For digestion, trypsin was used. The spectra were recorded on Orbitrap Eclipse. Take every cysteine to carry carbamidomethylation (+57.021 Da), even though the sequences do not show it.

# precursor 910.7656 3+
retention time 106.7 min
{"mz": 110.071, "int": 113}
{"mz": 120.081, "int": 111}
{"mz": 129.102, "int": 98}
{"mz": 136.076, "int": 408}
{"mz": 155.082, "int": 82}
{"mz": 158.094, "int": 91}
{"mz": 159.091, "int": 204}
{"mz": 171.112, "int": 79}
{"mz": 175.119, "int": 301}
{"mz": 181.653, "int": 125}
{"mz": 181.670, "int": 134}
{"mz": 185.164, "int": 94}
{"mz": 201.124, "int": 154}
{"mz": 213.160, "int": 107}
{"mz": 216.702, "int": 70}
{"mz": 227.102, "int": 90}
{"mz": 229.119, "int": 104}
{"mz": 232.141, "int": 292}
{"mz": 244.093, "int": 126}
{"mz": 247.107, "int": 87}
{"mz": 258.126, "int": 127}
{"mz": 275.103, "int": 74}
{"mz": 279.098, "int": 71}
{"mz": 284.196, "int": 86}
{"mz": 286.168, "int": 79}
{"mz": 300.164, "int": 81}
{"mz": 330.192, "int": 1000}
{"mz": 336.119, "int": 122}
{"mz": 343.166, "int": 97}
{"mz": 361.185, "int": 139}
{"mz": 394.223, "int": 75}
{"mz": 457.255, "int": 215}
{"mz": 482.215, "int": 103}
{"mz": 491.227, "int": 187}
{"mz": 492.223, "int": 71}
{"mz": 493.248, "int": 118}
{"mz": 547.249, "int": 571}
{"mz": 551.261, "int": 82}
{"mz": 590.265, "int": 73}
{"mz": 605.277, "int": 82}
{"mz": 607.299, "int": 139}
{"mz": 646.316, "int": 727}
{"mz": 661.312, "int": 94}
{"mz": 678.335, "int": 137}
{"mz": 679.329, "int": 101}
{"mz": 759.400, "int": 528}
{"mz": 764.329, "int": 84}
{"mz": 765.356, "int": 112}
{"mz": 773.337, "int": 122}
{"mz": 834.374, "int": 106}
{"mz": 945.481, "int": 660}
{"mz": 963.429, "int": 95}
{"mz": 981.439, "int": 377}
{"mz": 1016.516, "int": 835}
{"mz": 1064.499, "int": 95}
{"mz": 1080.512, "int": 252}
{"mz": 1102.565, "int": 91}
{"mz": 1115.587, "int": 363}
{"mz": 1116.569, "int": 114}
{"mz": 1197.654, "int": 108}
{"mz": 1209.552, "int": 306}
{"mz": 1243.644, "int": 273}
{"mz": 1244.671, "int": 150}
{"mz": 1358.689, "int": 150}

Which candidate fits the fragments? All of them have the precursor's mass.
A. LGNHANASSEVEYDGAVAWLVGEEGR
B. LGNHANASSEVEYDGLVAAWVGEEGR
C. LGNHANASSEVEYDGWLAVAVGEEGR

A, peptide LGNHANASSEVEYDGAVAWLVGEEGR.

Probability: 99%
Fragment matches: 1016.516 y9 | 646.316 y6 | 945.481 y8 | 547.249 y5 | 759.400 y7 | 136.076 imm Y | 981.439 b10 | 1115.587 y10 | 1209.552 b12 | 175.119 y1 | 232.141 y2 | 1243.644 y12 | 1080.512 b11 | 159.091 imm W | 491.227 b10 2+ | 201.124 int. EV-CO | 1358.689 y13 | 361.185 y3 | 607.299 b6 | 678.335 b7 | 258.126 int. AW | 244.093 int. DGA | 336.119 int. YDG | 493.248 b5 | 110.071 imm H | 765.356 b8 | 213.160 int. LV | 834.374 b9-H2O | 229.119 int. EV | 482.215 b10-H2O 2+ | 343.166 y3-H2O | 963.429 b10-H2O | 661.312 b7-NH3 | 185.164 int. LV-CO | 158.094 y1-NH3 | 764.329 b15-NH3 2+ | 605.277 b12 2+ | 171.112 b2 | 590.265 b6-NH3 | 279.098 int. YD